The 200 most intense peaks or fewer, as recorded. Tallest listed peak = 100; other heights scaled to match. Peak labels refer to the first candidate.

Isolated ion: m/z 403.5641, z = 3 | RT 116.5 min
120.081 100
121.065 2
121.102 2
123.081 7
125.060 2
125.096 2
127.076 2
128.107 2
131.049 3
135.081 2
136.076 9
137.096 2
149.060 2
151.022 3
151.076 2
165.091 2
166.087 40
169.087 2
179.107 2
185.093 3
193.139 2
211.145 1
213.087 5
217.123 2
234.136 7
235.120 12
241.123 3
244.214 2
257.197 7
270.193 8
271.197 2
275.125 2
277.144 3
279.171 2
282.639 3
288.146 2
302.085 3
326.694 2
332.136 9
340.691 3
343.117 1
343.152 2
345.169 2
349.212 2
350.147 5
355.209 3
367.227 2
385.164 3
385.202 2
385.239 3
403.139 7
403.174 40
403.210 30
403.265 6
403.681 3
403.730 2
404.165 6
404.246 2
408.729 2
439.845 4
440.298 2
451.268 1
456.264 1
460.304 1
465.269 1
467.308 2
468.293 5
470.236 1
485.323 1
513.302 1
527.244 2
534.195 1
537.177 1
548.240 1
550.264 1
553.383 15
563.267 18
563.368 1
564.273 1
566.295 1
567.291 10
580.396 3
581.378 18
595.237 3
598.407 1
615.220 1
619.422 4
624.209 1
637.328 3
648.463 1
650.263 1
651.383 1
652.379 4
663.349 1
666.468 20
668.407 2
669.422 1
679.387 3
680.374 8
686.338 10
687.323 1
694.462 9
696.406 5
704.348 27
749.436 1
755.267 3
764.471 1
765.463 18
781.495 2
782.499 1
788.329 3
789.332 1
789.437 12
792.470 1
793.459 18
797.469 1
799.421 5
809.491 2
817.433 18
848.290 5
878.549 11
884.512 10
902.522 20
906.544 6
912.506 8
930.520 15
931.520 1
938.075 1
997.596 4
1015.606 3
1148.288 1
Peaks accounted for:
  120.081 immonium F
  166.087 y1
  235.120 b2
  279.171 y2
  332.136 b3-H2O
  350.147 b3
  355.209 int(PTR)
  468.293 int(PTRL)
  470.236 int(DPTR)
  513.302 b9-H2O^2
  567.291 int(PDPTR)
  581.378 int(PTRLL)
  680.374 int(PDPTRL)
  686.338 b6-H2O
  687.323 b6-NH3
  694.462 int(PTRLLL)
  704.348 b6
  789.437 a7
  799.421 b7-H2O
  817.433 b7
  902.522 a8
  912.506 b8-H2O
  930.520 b8
  931.520 b8 M+1
Candidates, best first:
1. HPDPTRLLLF | secure, 99%
Modifications: none
Explained intensity: 45%
Bond coverage: 6 of 9
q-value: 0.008
Neutral mass: 1207.670 Da
Residues the ladder does not order: H1-P2, P4-R6

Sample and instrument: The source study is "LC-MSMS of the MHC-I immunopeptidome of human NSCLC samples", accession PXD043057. Taxon: Homo sapiens. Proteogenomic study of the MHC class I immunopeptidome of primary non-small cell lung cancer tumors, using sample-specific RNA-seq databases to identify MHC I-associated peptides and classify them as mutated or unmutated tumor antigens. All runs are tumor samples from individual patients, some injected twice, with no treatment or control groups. Conditions of this sample: material: lung tumor tissue; clinical group: non-small cell lung carcinoma; extract: MHC class I immunoprecipitation (W6/32), eluted peptides. Note that the peptides were measured with no protease digestion. The instrument used was orbitrap.